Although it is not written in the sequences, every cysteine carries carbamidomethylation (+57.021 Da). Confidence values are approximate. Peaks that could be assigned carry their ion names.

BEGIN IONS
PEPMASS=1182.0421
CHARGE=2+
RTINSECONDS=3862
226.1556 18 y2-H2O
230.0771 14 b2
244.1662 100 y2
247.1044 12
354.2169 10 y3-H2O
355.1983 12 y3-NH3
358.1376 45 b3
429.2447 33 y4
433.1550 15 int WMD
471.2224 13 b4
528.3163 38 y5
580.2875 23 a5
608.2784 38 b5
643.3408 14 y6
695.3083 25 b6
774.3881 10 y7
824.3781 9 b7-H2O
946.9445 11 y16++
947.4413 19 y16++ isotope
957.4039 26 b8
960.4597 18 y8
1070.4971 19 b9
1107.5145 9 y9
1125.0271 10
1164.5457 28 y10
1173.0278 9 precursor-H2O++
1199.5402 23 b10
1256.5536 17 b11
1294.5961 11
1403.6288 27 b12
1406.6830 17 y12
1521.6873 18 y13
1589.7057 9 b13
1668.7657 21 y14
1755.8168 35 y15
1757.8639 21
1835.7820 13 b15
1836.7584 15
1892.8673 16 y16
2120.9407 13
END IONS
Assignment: DNQLHSFDLEGFWMDVGQPK (very high)
PTMs: none
Theoretical neutral mass: 2362.0688 Da
Precursor mass error: +0.3 ppm
Bond coverage: 16 of 19
Protein: Mannose-1-phosphate guanyltransferase (MPG1, Q4I1Y5)
Residues: 205-224
Order taken from the database: D1-N2, G17-Q18, P19-K20

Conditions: Sampled organism(s): Fusarium graminearum. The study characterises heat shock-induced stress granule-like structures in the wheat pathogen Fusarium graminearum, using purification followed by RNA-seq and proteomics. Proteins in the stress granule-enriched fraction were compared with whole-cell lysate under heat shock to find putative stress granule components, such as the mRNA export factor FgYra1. Recorded for this sample: extract: stress granule-enriched fraction. The digesting enzyme was trypsin. Recorded on Q Exactive.